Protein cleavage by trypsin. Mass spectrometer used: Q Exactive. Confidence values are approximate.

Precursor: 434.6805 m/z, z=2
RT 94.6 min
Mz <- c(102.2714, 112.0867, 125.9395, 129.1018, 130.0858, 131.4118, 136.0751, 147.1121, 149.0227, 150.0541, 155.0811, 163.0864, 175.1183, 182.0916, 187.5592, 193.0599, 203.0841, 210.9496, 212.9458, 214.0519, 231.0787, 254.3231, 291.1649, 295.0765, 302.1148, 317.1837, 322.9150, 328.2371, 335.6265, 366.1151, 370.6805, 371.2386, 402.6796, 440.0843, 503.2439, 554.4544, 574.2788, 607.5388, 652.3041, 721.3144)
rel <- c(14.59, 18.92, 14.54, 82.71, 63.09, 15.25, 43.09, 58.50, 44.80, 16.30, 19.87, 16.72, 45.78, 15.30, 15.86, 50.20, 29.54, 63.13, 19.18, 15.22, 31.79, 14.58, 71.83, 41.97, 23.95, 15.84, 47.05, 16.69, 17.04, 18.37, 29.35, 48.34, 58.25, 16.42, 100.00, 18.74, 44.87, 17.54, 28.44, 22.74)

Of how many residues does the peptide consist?
8 residues long.

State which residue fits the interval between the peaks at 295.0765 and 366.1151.
The separation is 71.0386, consistent with alanine (A) at residue mass 71.0371.

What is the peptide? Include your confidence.
M[Oxidation]M[Oxidation]APDGSK (confident)

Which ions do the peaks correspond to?
503.24 -> y5, 129.10 -> y1-H2O, 291.16 -> y3, 130.09 -> y1-NH3, 147.11 -> y1, 402.68 -> precursor-CH4SO++, 574.28 -> y6, 295.08 -> b2, 231.08 -> b2-CH4SO, 302.11 -> b3-CH4SO, 721.31 -> y7, 366.12 -> b3

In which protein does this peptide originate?
2,3-bisphosphoglycerate-independent phosphoglycerate mutase (ipgm-1, Q4VWF8), residues 449 to 456 (shared; other genes: 1).

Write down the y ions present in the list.
y1, y3, y5, y6 and y7.